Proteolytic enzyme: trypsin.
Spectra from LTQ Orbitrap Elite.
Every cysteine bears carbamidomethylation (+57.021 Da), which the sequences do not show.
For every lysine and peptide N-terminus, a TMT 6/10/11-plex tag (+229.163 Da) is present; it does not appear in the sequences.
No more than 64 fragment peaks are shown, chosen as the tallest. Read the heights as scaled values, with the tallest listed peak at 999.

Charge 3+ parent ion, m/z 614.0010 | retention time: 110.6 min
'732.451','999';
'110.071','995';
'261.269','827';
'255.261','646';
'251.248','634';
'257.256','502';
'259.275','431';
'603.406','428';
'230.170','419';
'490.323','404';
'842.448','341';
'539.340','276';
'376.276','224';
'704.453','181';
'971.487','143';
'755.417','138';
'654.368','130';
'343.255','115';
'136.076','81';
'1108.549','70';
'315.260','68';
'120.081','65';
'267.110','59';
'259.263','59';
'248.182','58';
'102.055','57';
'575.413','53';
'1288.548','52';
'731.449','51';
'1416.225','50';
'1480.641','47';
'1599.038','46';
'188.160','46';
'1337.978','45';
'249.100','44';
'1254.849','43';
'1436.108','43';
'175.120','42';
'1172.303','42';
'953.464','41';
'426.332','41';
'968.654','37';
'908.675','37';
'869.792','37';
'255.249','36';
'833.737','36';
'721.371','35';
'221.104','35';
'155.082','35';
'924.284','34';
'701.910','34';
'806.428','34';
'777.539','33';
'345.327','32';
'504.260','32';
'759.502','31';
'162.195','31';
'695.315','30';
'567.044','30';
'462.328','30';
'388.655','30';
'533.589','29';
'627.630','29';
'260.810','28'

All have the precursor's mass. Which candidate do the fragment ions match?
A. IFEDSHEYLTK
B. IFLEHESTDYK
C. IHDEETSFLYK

B = IFLEHESTDYK. The b and y ion matches total 3 for A, 11 for B and 3 for C.

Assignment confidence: firm, 99%
Assigned peaks:
376.276	y(1)
539.340	y(2)
654.368	y(3)
755.417	y(4)
842.448	y(5)
971.487	y(6)
1108.549	y(7)
343.255	b(1)
490.323	b(2)
603.406	b(3)
732.451	b(4)
315.260	a(1)
462.328	a(2)
575.413	a(3)
704.453	a(4)
249.100	internal EH-H2O
267.110	internal EH
102.055	immonium E
110.071	immonium H
120.081	immonium F
136.076	immonium Y
230.170	cleaved tag